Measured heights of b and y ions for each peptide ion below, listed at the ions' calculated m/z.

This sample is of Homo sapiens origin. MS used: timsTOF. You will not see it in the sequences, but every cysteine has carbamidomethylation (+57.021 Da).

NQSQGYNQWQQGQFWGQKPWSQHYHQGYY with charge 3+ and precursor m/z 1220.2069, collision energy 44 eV
1277.078; 100% y20 2+
530.225; 82% y4
667.283; 76% y5
678.284; 67% b6
1149.019; 50% y18 2+
1465.628; 32% y11
1434.147; 31% y22 2+
830.347; 21% y6
1547.662; 19% b13
967.406; 8% y7

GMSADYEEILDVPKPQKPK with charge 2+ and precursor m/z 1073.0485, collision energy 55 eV
597.372; 100% y5
500.319; 68% y4
1262.783; 64% y11
1036.615; 45% y9
883.314; 40% b8
996.398; 38% b9
244.166; 34% y2
462.165; 34% b5
754.271; 32% b7
1149.699; 32% y10
1520.868; 21% y13
822.520; 20% y7
276.101; 19% b3
921.588; 17% y8

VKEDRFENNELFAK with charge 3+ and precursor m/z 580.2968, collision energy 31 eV
820.407; 100% y13 2+
756.360; 99% y12 2+
365.218; 72% y3
687.836; 65% b11 2+
691.839; 58% y11 2+
835.431; 49% y7
566.773; 45% b9 2+
721.388; 37% y6
228.171; 36% b2
607.345; 32% y5
761.370; 31% b12 2+
775.410; 29% b6
634.325; 29% y10 2+
964.473; 25% y8
1132.538; 21% b9
1018.495; 14% b8
904.452; 12% b7
478.302; 6% y4
631.294; 5% b10 2+

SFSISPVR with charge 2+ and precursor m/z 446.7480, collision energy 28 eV
658.388; 100% y6
458.272; 83% y4
322.140; 28% b3
274.187; 25% y2
571.356; 20% y5
235.108; 12% b2